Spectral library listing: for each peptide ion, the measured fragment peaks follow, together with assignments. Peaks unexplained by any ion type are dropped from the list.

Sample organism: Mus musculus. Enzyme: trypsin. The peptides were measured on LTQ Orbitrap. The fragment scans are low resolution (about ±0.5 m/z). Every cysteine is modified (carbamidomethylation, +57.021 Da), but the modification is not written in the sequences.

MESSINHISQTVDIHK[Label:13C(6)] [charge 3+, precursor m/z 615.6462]
- m_z 261.08 ab 9 id b2
- m_z 529.11 ab 6 id y14+++
- m_z 649.47 ab 5 id y11++
- m_z 712.99 ab 4 id b13-H2O++
- m_z 718.53 ab 5 id y6
- m_z 749.54 ab 14 id y13++
- m_z 792.97 ab 100 id y14++
- m_z 857.31 ab 15 id y15++
- m_z 933.53 ab 5 id y8
Conf.: high

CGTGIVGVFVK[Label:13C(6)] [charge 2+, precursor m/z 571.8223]
- m_z 399.26 ab 7 id y3
- m_z 461.20 ab 6 id a5
- m_z 489.04 ab 3 id b5
- m_z 498.50 ab 3 id y4
- m_z 555.46 ab 9 id y5
- m_z 556.31 ab 5 id y5 13C
- m_z 562.58 ab 100 id precursor-H2O++
- m_z 654.43 ab 11 id y6
- m_z 726.40 ab 6 id b8-H2O
- m_z 824.43 ab 9 id y8
- m_z 925.53 ab 4 id y9
- m_z 972.43 ab 3 id b10-H2O
Conf.: high

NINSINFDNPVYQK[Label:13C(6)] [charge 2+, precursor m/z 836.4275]
- m_z 281.16 ab 12 id y2
- m_z 401.06 ab 11 id a4
- m_z 444.16 ab 34 id y3
- m_z 524.26 ab 25 id b5-H2O
- m_z 526.24 ab 15 id y4-NH3
- m_z 622.28 ab 13 id y5-H2O or y10++
- m_z 640.26 ab 31 id y5
- m_z 722.62 ab 35 id y12++
- m_z 754.28 ab 36 id y6
- m_z 827.61 ab 16 id precursor-H2O++
- m_z 869.33 ab 29 id y7
- m_z 918.48 ab 12 id b8
- m_z 1016.31 ab 34 id y8
- m_z 1032.29 ab 15 id b9
- m_z 1129.52 ab 14 id b10
- m_z 1130.30 ab 100 id y9
- m_z 1131.23 ab 20 id y9 13C
- m_z 1228.26 ab 21 id b11
- m_z 1229.45 ab 11 id b11 13C
- m_z 1330.63 ab 15 id y11
- m_z 1391.53 ab 18 id b12
- m_z 1444.48 ab 18 id y12
Conf.: high

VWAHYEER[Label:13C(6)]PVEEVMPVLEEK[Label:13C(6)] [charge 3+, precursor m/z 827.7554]
- m_z 494.39 ab 8 id b4
- m_z 637.64 ab 7 id b10++
- m_z 657.35 ab 10 id b5
- m_z 702.17 ab 11 id b11++
- m_z 709.40 ab 86 id y17+++
- m_z 720.44 ab 26 id y6
- m_z 733.07 ab 56 id y18+++
- m_z 766.61 ab 32 id b12++
- m_z 784.16 ab 15 id y13++
- m_z 786.36 ab 13 id b6
- m_z 795.08 ab 23 id y19+++
- m_z 816.18 ab 48 id b13++
- m_z 839.65 ab 12 id y14-H2O++
- m_z 848.41 ab 24 id y14++
- m_z 851.37 ab 10 id y7
- m_z 881.39 ab 17 id b14++
- m_z 904.16 ab 8 id y15-H2O++
- m_z 913.01 ab 23 id y15++
- m_z 979.40 ab 13 id b16++
- m_z 994.50 ab 62 id y16++
- m_z 1035.85 ab 6 id b17++
- m_z 1063.32 ab 57 id y17++
- m_z 1098.77 ab 100 id y18++
- m_z 1100.81 ab 40 id b18++
- m_z 1165.38 ab 14 id b19++
- m_z 1404.77 ab 6 id y12
Conf.: high